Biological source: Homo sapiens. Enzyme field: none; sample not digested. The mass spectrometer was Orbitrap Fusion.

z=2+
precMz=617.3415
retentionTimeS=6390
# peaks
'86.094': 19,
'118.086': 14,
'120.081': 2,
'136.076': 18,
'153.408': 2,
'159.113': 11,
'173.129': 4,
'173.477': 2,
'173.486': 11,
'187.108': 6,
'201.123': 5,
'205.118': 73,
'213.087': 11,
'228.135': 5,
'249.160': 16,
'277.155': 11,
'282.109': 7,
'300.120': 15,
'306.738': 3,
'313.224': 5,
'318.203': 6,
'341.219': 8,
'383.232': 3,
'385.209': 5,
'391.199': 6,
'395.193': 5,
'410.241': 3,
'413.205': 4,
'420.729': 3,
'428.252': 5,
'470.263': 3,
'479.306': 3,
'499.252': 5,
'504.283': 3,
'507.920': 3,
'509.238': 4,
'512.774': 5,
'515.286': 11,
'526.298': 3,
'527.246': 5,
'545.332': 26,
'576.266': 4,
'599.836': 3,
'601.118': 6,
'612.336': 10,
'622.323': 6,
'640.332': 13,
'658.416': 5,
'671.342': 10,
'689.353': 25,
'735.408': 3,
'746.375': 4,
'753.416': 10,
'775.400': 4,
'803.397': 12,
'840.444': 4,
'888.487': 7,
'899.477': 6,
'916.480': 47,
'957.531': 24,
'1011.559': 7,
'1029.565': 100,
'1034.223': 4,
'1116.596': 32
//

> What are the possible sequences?
YLPDSIGGLISV, probability 99%

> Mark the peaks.
118.086 y1+; 136.076 imm Y; 173.129 int(SI-CO); 187.108 y2-H2O+; 201.123 int(SI); 205.118 y2+; 213.087 int(PD); 228.135 int(IGG); 249.160 a2+; 277.155 b2+; 282.109 int(PDS-H2O); 300.120 int(PDS); 318.203 y3+; 341.219 int(IGGL); 413.205 int(LPDS); 527.246 int(PDSIGG); 545.332 y6+; 576.266 b5+; 658.416 y7+; 671.342 b6-H2O+; 689.353 b6+; 746.375 b7+; 775.400 a8+; 803.397 b8+; 888.487 a9+; 916.480 b9+; 957.531 y10+; 1011.559 b10-H2O+; 1029.565 b10+; 1116.596 b11+

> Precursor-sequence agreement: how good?
The deviation from the calculated m/z of 617.3399 is +2.6 ppm.

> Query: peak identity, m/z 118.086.
m/z 118.086 is due to y1+, that is, the last residue (V), charge 1+.

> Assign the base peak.
Peak at m/z 1029.565, assigned b10+: the first 10 residues (YLPDSIGGLI), charge 1+.

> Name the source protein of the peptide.
Erbin (ERBIN, Q96RT1), residues 290 to 301.